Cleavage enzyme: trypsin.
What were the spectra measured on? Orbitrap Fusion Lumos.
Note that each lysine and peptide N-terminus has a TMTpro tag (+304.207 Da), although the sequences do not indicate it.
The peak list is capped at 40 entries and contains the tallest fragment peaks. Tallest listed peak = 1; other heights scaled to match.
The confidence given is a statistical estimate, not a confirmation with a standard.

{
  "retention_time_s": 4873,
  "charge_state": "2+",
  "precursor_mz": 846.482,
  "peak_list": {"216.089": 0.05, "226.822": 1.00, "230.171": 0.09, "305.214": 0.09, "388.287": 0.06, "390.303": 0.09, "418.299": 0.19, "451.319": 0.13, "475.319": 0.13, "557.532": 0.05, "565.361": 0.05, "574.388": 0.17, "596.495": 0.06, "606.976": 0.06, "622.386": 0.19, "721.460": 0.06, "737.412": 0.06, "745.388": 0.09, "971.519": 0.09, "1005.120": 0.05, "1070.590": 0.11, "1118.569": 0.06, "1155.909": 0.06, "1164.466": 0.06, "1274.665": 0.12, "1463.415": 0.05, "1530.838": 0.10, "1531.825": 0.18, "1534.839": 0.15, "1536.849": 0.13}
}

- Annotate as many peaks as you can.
  451.319 [y(1)], 565.361 [y(2)], 622.386 [y(3)], 737.412 [y(4)], 971.519 [y(6)], 1118.569 [y(7)], 1274.665 [y(9)], 418.299 [b(1)], 475.319 [b(2)], 574.388 [b(3)], 721.460 [b(4)], 1070.590 [b(7)], 390.303 [a(1)], 305.214 [intact tag]

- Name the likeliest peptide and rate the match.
  - IGVFSFN[Deamidated]GNK | 99%

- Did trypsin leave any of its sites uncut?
  Missed cleavages: none.

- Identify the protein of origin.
  GDP-perosamine synthase (Bd1679, Q6MMF4), residues 205 to 214.